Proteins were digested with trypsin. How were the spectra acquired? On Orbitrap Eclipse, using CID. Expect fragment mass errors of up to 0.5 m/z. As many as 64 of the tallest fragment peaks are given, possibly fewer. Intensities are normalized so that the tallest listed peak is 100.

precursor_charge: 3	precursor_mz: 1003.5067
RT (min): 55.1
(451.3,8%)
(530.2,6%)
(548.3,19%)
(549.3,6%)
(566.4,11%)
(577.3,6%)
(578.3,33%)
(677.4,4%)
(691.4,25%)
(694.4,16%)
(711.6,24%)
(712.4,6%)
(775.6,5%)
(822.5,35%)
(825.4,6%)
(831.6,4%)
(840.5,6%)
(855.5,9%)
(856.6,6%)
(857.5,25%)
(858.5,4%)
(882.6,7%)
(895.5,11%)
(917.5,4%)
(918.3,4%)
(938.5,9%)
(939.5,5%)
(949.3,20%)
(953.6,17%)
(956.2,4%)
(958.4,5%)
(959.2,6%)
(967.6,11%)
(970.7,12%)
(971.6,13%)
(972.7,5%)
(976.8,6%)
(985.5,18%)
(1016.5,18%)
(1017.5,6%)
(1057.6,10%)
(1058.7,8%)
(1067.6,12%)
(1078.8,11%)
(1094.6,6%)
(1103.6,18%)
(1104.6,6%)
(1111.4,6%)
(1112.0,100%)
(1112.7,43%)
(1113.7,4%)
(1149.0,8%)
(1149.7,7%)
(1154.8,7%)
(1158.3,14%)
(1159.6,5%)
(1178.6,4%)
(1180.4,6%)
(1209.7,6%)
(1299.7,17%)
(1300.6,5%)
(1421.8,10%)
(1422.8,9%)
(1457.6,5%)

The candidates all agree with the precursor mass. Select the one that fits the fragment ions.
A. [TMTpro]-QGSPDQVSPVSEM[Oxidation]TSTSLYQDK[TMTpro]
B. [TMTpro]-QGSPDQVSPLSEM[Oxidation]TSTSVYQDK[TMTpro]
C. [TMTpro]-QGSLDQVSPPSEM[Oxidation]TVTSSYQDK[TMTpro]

Candidate A: [TMTpro]-QGSPDQVSPVSEM[Oxidation]TSTSLYQDK[TMTpro].

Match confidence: confident, 99%
Assignments: 451.3 y1; 548.3 y2-H2O; 566.4 y2; 577.3 b3; 677.4 y3-NH3; 694.4 y3; 855.5 y12 2+; 857.5 y4; 858.5 y4 isotope; 882.6 b14 2+; 917.5 b6; 953.6 y14 2+; 967.6 b16-H2O 2+; 970.7 y5; 1016.5 b7; 1017.5 b7 isotope; 1057.6 y6; 1058.7 y6 isotope; 1067.6 b18-H2O 2+; 1103.6 b8; 1104.6 b8 isotope; 1158.3 b19 2+; 1299.7 b10; 1300.6 b10 isotope